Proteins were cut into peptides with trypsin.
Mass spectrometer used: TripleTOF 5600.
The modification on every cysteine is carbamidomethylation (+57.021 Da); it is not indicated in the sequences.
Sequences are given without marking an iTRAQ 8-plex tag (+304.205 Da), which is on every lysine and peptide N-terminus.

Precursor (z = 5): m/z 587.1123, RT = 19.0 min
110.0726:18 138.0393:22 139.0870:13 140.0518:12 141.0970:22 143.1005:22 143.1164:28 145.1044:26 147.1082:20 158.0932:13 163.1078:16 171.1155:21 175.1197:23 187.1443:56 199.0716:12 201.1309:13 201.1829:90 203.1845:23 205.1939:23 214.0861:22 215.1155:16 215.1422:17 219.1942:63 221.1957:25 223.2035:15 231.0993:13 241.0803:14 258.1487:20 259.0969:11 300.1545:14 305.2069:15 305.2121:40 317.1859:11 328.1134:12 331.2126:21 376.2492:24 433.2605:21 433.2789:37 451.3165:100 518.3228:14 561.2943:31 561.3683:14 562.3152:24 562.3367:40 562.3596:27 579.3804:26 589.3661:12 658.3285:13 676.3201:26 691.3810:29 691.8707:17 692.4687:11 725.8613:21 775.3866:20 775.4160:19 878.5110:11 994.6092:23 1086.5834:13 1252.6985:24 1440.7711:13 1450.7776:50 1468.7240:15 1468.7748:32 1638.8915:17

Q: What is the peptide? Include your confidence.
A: QKEEEESVAASSGLADLQK (confidence 99%)

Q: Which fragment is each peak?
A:
* 451.3165 = y1
* 1450.7776 = b7-H2O
* 562.3367 = b4^2
* 305.2121 = cleaved tag
* 433.2789 = b1
* 1468.7748 = b7
* 691.3810 = b6^2
* 562.3596 = y2-NH3
* 579.3804 = y2
* 1252.6985 = b5
* 994.6092 = b3
* 258.1487 = internal-SVA
* 775.4160 = b8-H2O^2
* 1638.8915 = b9
* 561.3683 = y2-H2O
* 300.1545 = internal-LAD
* 878.5110 = y5
* 692.4687 = y3